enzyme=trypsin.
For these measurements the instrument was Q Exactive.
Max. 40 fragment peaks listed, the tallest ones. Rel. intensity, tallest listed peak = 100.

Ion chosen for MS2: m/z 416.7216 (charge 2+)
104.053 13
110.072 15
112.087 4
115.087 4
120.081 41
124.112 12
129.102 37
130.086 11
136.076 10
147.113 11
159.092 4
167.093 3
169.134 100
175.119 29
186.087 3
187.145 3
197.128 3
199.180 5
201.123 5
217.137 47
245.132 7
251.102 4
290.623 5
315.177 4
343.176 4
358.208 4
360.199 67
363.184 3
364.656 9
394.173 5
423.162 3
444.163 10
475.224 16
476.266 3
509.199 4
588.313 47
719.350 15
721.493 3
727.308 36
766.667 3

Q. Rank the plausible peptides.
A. LMLDGQR
Est. probability: 99%

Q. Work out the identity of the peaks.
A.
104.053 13 imm M
110.072 15 n/a
112.087 4 imm R-NH3
115.087 4 n/a
120.081 41 n/a
124.112 12 n/a
129.102 37 n/a
130.086 11 n/a
136.076 10 n/a
147.113 11 n/a
159.092 4 n/a
167.093 3 n/a
169.134 100 n/a
175.119 29 y(1)
186.087 3 internal GQ
187.145 3 n/a
197.128 3 n/a
199.180 5 n/a
201.123 5 n/a
217.137 47 a(2)
245.132 7 b(2)
251.102 4 n/a
290.623 5 n/a
315.177 4 n/a
343.176 4 y(3)-NH3
358.208 4 n/a
360.199 67 y(3)
363.184 3 n/a
364.656 9 n/a
394.173 5 n/a
423.162 3 n/a
444.163 10 n/a
475.224 16 y(4)
476.266 3 n/a
509.199 4 n/a
588.313 47 y(5)
719.350 15 y(6)
721.493 3 n/a
727.308 36 n/a
766.667 3 n/a